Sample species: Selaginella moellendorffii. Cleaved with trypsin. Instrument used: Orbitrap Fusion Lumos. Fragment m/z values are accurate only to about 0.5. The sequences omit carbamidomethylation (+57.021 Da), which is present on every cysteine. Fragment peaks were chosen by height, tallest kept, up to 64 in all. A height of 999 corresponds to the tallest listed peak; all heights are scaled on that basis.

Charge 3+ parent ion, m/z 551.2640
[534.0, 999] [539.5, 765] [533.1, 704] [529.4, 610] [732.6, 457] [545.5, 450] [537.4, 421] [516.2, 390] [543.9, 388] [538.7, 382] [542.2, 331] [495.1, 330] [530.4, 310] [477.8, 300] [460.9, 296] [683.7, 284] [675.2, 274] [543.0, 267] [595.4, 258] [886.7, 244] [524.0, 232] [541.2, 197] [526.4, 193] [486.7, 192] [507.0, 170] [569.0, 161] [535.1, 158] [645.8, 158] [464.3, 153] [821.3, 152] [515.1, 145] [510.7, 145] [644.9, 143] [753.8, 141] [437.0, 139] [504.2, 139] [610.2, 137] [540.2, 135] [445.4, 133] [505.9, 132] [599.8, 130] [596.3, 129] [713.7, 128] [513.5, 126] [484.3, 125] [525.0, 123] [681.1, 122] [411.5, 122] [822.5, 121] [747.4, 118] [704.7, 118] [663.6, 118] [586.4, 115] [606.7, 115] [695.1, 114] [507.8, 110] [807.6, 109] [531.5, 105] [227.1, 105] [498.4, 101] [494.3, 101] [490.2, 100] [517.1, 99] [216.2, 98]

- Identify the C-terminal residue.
  Residue: arginine (R).

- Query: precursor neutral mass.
  Neutral mass = 3 × (m/z − 1.00728) = 1650.770 Da.

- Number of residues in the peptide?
  17 amino acid residues.

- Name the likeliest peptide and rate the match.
  DETGHGSHVSSIAAGAR
Reliability: probable, 95%
Other candidates: none close

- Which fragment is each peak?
  732.6 = y8, 545.5 = p-H2O³⁺, 460.9 = b9²⁺, 821.3 = b8, 504.2 = b10²⁺, 540.2 = b5, 445.4 = y5, 704.7 = y15²⁺, 227.1 = b2-H2O